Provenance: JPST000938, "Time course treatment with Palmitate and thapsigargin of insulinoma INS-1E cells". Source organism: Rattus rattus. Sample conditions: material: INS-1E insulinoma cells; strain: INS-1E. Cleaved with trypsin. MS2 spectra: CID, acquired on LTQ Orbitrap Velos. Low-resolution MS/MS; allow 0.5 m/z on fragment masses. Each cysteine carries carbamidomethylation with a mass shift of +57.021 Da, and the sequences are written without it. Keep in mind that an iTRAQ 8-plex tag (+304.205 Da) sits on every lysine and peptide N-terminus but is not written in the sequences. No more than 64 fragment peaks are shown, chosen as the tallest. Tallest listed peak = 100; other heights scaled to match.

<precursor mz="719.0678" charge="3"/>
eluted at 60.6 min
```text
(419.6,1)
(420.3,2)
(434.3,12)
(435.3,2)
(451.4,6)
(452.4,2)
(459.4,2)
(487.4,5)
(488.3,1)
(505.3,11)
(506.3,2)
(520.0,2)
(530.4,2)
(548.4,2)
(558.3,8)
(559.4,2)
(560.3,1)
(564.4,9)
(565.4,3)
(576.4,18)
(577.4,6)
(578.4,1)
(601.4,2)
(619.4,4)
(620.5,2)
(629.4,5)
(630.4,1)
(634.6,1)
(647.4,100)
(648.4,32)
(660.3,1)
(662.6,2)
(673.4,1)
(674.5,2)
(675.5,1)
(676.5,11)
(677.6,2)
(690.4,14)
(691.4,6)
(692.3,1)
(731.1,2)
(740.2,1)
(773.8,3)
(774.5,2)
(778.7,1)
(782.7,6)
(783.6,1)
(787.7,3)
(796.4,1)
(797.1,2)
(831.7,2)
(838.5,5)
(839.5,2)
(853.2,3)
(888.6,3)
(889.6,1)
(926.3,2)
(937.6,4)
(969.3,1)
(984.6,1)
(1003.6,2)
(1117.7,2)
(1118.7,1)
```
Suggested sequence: LGTASPGNDSSRLGSK
Probability correct: 0.90
Calculated monoisotopic mass: 2154.1854 Da
Matched intensity: 61%
Bonds covered: 4 of 15
From protein: RCG30831 (rCG_30831, A6ITH6)
Position in protein: 82-97
Precursor neutral mass: 2154.182 Da
Peak annotations: 647.4 (b4), 648.4 (b4 M+1), 576.4 (b3), 690.4 (y4-H2O), 434.3 (y1-NH3), 558.3 (b3-H2O), 451.4 (y1), 629.4 (b4-H2O), 888.6 (b7), 853.2 (b15^2), 435.3 (y1-NH3 M+1), 452.4 (y1 M+1), 889.6 (b7 M+1), 630.4 (b4-H2O M+1)